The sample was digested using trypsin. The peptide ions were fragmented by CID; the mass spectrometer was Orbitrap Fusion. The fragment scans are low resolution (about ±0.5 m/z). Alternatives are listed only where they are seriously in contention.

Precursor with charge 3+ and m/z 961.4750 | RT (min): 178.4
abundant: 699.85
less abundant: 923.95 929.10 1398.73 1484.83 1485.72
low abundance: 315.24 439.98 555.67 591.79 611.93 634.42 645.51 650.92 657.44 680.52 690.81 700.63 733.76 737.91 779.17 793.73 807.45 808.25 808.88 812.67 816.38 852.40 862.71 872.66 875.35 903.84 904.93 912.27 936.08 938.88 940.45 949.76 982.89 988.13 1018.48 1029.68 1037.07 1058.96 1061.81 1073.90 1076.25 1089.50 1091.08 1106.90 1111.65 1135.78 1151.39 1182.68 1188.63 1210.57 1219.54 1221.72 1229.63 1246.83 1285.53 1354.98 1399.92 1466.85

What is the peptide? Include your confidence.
{"(tmt)-ILLENLGEASSQPS(ph)PTQYAQEAAR": "fairly high, 90%", "(tmt)-ILLENLGEASSQPSPT(ph)QYAQEAAR": "very low, 5%"}
These differ only in where the modification sits.

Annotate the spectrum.
699.85 y12²⁺, 1484.83 b12, 929.10 prec-H3PO4³⁺, 923.95 b15²⁺, 1398.73 y12, 1485.72 b12 isotope, 650.92 y12-H3PO4²⁺, 1466.85 b12-H2O, 982.89 b7, 1182.68 b9, 1221.72 y23-H3PO4²⁺, 1111.65 b8, 812.67 b5, 645.51 y6, 808.25 y7, 315.24 a1, 1399.92 y12 isotope, 680.52 b4-H2O, 807.45 y14²⁺

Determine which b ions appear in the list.
b5, b7, b8, b9, b12 and b15.

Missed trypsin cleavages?
The peptide contains none.

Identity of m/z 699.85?
Peak m/z 699.85 -> y12²⁺: the last 12 residues (PSPTQYAQEAAR), charge 2+.